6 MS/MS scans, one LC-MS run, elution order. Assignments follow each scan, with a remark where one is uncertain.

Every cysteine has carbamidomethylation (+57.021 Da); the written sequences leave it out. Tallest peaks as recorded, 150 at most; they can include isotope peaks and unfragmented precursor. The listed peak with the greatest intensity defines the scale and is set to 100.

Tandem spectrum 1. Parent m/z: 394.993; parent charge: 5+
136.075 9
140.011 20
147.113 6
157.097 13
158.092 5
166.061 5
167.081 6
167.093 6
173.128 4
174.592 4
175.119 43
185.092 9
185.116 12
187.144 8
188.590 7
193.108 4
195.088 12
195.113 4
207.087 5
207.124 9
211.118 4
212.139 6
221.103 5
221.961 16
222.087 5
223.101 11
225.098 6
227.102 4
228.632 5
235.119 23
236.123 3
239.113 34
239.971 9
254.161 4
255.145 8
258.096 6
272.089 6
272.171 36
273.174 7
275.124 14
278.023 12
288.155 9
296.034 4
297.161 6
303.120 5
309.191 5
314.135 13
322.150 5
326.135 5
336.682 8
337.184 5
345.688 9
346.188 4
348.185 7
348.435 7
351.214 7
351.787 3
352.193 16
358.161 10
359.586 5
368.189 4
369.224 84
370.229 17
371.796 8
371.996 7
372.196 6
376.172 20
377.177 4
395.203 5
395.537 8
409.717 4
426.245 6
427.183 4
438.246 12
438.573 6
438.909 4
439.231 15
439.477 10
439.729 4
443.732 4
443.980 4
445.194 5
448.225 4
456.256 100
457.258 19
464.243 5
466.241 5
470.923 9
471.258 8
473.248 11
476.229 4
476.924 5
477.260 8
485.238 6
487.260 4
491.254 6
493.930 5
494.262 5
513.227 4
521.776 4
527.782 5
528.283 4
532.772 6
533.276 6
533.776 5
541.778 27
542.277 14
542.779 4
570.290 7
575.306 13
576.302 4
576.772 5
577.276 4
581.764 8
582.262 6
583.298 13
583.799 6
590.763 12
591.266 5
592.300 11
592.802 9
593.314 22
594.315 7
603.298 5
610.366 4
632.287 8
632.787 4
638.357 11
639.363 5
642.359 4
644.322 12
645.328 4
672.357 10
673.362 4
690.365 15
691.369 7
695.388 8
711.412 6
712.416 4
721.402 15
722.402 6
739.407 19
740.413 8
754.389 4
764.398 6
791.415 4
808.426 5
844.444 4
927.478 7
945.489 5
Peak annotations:
y4	456.256
y3	369.224
y1	175.119
y2	272.171
b2	239.113
b10-H3PO4++	541.778
internal-PH	235.119
y5	593.314
b3	376.172
y4 iso1	457.258
y3 iso1	370.229
y3-NH3	352.193
y6	690.365
y4-NH3	439.231
b10-H3PO4++ iso1	542.277
internal-HH	275.124
internal-PS-CO	157.097
y5-H2O	575.306
y4-H2O	438.246
y3++	185.116
b10++	590.763
b4-H3PO4++	223.101
b11-H3PO4++	592.300
internal-PSRPSL	638.357
b3-H2O	358.161
y6-H2O	672.357
internal-PS	185.092
y6++	345.688
y5-H2O++	288.155
b11-H3PO4++ iso1	592.802
internal-PH-CO	207.124
y2-NH3	255.145
b11-H2O++	632.287
y6-H2O++	336.682
y13+++ iso1	477.260
b10-H2O++	581.764
b3++	188.590
y6 iso1	691.369
y5 iso1	594.315
y3-H2O	351.214
y2 iso1	273.174
b4++	272.089
internal-HS	225.098
b9-H3PO4++	485.238
b10-H2O++ iso1	582.262
internal-PS-H2O	167.081
y5++	297.161
internal-HS-H2O	207.087
y1-NH3	158.092
y6-H2O++ iso1	337.184
b10++ iso1	591.266
y13+++	476.924
b2-H2O	221.103
internal-PSRPSL iso1	639.363
y4++	228.632
b4-H3PO4	445.194
internal-PHS	322.150
internal-PP	195.113
b11-H2O++ iso1	632.787
y2-H2O	254.161
y6-H2O iso1	673.362
y9-H2O++	487.260
b3 iso1	377.177
y6++ iso1	346.188
b10-H3PO4++ iso2	542.779
y7	791.415
a2	211.118
internal-PH iso1	236.123
Top hit: THHS(ph)PSRPSLTPHSPPR
Chance of being right: 0.90
Modifications: phosphorylation on S4 | Calculated mass: 1969.9272 Da | Matched intensity: 62% | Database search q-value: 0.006

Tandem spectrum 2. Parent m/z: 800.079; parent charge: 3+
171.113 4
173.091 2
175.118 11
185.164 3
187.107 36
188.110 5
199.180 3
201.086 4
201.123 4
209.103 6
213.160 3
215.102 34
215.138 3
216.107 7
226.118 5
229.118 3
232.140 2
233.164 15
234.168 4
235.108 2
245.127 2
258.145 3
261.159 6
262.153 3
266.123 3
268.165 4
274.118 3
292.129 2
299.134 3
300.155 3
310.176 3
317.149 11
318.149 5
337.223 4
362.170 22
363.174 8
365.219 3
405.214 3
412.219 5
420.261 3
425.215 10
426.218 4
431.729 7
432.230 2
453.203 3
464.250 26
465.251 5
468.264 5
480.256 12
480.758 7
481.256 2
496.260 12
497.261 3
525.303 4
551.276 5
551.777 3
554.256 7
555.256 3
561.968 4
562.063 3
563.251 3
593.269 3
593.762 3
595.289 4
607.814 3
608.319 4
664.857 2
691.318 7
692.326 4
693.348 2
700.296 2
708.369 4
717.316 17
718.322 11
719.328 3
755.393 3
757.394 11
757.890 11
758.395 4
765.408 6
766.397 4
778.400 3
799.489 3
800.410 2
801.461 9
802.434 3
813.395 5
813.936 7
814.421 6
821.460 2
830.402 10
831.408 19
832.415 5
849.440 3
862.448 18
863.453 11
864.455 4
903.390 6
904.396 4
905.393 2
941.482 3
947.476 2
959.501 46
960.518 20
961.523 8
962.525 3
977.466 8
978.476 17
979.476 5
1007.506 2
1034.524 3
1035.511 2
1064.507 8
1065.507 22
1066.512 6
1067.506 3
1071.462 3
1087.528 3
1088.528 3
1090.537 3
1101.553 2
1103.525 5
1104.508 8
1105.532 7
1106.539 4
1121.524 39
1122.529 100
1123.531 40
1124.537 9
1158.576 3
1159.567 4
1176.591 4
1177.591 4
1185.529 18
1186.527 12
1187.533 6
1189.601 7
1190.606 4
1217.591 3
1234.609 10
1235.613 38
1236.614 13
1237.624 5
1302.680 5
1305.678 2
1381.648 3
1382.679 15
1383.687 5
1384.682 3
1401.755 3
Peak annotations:
y9	959.501
y4	464.250
y8	862.448
y9++	480.256
y8 iso1	863.453
b4	317.149
y8++	431.729
y9++ iso1	480.758
b4 iso1	318.149
y4 iso1	465.251
b5-H2O	412.219
y5	595.289
b12-NH3	1159.567
b12	1176.591
y8 iso2	864.455
y6	708.369
b6-H2O	525.303
b12 iso1	1177.591
b8-H2O	755.393
b10	1034.524
y2	310.176
b11-H2O	1087.528
b11-H2O iso1	1088.528
b4-H2O	299.134
b12-H2O	1158.576
y9++ iso2	481.256
y8++ iso1	432.230
Top hit: SAGTLLTEFNAAYVPPGLMPGYK via the M+1 peak
Chance of being right: 0.99
Modifications: none | Calculated mass: 2396.2086 Da | Matched intensity: 18% | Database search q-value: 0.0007 | Protein: Ciliary microtubule inner protein 2C (CIMIP2C, A0AC11ALT9)

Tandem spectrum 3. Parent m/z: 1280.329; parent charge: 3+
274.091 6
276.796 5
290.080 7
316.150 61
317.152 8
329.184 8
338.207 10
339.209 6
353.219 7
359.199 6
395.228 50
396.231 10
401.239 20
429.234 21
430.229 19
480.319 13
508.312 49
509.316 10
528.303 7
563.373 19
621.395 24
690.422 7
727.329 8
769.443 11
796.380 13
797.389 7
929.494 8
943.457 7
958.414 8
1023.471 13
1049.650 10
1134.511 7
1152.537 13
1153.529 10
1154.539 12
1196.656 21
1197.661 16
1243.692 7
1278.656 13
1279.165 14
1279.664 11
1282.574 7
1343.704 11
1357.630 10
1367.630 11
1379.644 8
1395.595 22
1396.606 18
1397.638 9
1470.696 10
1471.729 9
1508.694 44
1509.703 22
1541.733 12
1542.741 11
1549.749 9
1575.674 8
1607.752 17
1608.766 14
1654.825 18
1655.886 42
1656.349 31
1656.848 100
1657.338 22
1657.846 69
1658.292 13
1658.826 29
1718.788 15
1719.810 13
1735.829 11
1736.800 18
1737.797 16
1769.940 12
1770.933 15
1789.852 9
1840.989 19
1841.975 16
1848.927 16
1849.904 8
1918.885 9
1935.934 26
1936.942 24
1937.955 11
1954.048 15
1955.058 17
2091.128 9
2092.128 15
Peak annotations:
y15	1656.848
y15 iso1	1657.846
b3	316.150
b4	429.234
y11	1196.656
a4	401.239
y17	1840.989
y18 iso1	1955.058
y11 iso1	1197.661
y16 iso1	1770.933
y18	1954.048
y19 iso1	2092.128
y16	1769.940
y12	1343.704
y19	2091.128
internal-SQL	329.184
y8	929.494
b3 iso1	317.152
b5	528.303
y3	359.199
Top hit: SIDLVPSSQLQGMEYVHLALPSEFPGIQTVELSPR via the M+1 peak
Chance of being right: 0.60
Other candidates: SIDLVPSSQ(deam)LQGMEYVHLALPSEFPGIQTVELSPR 0.15; SIDLVPSSQLQ(deam)GMEYVHLALPSEFPGIQTVELSPR 0.15
The 1 Da shift has two readings: isotope or deamidation.

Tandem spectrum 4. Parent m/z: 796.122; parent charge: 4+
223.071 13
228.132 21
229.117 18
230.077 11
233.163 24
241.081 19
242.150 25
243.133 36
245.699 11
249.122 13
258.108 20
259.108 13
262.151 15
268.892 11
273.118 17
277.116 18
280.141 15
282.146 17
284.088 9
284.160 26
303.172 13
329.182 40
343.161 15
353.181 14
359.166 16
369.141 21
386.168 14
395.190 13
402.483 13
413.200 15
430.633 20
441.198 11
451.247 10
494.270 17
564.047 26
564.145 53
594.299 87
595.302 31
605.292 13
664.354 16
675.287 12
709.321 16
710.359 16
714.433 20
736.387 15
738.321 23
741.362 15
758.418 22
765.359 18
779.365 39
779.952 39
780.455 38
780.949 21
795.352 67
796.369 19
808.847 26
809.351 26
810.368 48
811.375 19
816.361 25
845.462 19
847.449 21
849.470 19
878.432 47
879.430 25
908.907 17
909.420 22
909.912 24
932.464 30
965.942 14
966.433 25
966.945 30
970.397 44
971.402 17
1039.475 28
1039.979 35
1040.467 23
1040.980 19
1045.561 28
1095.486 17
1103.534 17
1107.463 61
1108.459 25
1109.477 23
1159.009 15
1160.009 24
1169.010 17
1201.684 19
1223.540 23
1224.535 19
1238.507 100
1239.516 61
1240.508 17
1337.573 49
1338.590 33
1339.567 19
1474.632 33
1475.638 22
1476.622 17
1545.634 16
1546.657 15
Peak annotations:
y11	1238.507
y6	594.299
y11 iso1	1239.516
y10	1107.463
y12	1337.573
y8	810.368
y9	970.397
b3	329.182
y19++ iso1	1039.979
y13	1474.632
y6 iso1	595.302
y19++	1039.475
y15++ iso1	809.351
y15++	808.847
y10 iso1	1108.459
y22-NH3++	1223.540
y13 iso1	1475.638
y8 iso1	811.375
y11 iso2	1240.508
b9	1103.534
y9 iso1	971.402
y17++	908.907
y7	709.321
y21-H2O++	1159.009
internal-AAH	280.141
y18++	965.942
internal-QEQ	386.168
b5	605.292
y3	303.172
b4-NH3	441.198
Top hit: TNLEFLQEQFNSIAAHVMHCTDSGFGAR via the M+1 peak
Chance of being right: 0.99
Modifications: only the fixed ones | Calculated mass: 3179.4553 Da | Matched intensity: 38% | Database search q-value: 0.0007

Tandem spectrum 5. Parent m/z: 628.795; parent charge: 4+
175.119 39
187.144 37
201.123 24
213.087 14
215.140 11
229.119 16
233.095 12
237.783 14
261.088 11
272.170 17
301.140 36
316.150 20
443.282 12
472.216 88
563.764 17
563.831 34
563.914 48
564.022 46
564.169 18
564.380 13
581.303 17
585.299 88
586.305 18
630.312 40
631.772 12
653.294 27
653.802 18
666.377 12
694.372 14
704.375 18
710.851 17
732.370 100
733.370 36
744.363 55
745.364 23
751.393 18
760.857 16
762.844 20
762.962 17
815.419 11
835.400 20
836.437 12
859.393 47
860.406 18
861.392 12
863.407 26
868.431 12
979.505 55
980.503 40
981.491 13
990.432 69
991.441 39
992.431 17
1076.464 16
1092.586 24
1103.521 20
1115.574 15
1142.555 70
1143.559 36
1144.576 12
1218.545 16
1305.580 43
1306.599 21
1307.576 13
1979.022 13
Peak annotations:
b6	732.370
b4	472.216
b5	585.299
y7	990.432
y5	744.363
y6	859.393
y10	1305.580
y7 iso1	991.441
y1	175.119
internal-TL-CO	187.144
b6 iso1	733.370
y10++	653.294
b7	863.407
internal-LS	201.123
y5 iso1	745.364
y8	1103.521
internal-LSD	316.150
a6	704.375
b5 iso1	586.305
y10++ iso1	653.802
y4	581.303
y9	1218.545
internal-DI	229.119
b9-NH3	1076.464
internal-ME-CO	233.095
internal-TL	215.140
internal-ME	261.088
Top hit: AREDIFMETLSDIMDYYKDR via the M+1 peak
Chance of being right: 0.99
Modifications: none | Calculated mass: 2510.1458 Da | Matched intensity: 52% | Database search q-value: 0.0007

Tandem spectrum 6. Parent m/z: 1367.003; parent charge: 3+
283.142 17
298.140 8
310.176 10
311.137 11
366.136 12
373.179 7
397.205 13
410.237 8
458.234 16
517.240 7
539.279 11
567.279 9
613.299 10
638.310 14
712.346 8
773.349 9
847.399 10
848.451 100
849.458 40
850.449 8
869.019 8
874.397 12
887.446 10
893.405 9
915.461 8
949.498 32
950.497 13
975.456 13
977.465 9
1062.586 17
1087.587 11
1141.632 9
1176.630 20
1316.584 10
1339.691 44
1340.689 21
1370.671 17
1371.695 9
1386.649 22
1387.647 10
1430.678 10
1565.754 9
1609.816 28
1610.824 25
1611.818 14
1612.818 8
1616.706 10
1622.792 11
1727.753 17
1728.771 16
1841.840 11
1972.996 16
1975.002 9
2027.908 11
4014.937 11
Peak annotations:
y7	848.451
y11	1339.691
y7 iso1	849.458
y8	949.498
y14	1609.816
y14 iso1	1610.824
b12	1386.649
y11 iso1	1340.689
y10	1176.630
a2	283.142
b15	1727.753
y9	1062.586
b15 iso1	1728.771
y17	1972.996
y5	638.310
y14 iso2	1611.818
y8 iso1	950.497
internal-PAEV	397.205
internal-PLAQE	539.279
b2	311.137
y2	310.176
b12 iso1	1387.647
y4	567.279
y14 iso3	1612.818
internal-PAE	298.140
internal-PLAQ	410.237
Top hit: YFTPAEVAQHNQPEDLWVSYLGNVYNLTPLAQEYK via the M+1 peak
Chance of being right: 0.90
Modifications: none | Calculated mass: 4096.9847 Da | Matched intensity: 65% | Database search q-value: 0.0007

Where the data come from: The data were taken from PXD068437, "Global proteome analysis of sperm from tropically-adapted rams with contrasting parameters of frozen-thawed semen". Taxonomy: Ovis aries. Label-free shotgun proteomics of sperm from tropically adapted hair rams classified as high or low semen freezability based on the loss of post-thaw motility. Each ram contributed two pooled sperm samples, from odd- and even-numbered collection days, each run in technical duplicate. The aim was to find proteins linked to sperm cryotolerance. Experimental condition: strain: hair sheep. The proteins underwent trypsin digestion. Mass spectrometer: Q Exactive Plus.